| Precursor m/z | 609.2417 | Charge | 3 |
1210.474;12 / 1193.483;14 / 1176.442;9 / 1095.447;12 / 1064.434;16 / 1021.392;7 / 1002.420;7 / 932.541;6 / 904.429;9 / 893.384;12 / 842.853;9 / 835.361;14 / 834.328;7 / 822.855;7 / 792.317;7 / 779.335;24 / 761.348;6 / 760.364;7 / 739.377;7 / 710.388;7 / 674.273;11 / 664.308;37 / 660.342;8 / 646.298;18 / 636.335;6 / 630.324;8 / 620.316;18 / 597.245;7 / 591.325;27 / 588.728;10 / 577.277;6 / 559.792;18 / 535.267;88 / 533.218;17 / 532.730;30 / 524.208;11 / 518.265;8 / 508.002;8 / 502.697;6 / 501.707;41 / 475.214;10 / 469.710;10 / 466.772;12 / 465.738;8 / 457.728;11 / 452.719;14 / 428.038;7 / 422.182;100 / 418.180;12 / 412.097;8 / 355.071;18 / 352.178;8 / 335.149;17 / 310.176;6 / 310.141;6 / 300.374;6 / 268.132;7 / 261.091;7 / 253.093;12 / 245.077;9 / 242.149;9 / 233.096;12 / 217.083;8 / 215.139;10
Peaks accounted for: 335.149 -> y2 +C[Carbamidomethyl]R, 422.182 -> y3 +S, 535.267 -> y4 +L, 268.132 -> y4^2, 664.308 -> y5 +E, 779.335 -> y6 +D, 893.384 -> y7 +N, 1095.447 -> y9 +SD, 1210.474 -> y10 +D, 674.273 -> y11^2 +H, 822.855 -> y14^2 +PSL, 646.298 -> y5-H2O, 518.265 -> b5-H3PO4, 835.361 -> b8-H3PO4, 418.180 -> b8-H3PO4^2, 1064.434 -> b10-H3PO4, 1193.483 -> b11-H3PO4, 597.245 -> b11-H3PO4^2, 217.083 -> internal DE-CO, 245.077 -> internal DE, 253.093 -> internal HD
Sequence: T[Phospho]PSLHDSDNDELSC[Carbamidomethyl]R
Conf.: 90%
Not ruled out: TPS[Phospho]LHDSDNDELSC[Carbamidomethyl]R (5%)
Mods: phosphorylation on T1 and carbamidomethylation on C14 | Matched intensity: 49% | Residues the ladder does not order: P2-L4, S7-D8, C14-R15

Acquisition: This sample is of Homo sapiens origin. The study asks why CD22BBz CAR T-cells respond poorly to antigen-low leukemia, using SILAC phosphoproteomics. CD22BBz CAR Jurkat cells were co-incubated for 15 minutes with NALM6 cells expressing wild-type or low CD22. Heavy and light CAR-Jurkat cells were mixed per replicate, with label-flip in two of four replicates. Sample details: strain: Jurkat (CD22BBz CAR clone) co-incubated with NALM6; material: cells; time: 15 min co-incubation; extract: phosphopeptides (TiO2 and Fe-NTA enrichment); fraction: high pH fraction 6. Enzyme used for proteolysis: trypsin. The instrument was Q Exactive HF-X, and the fragmentation method was HCD.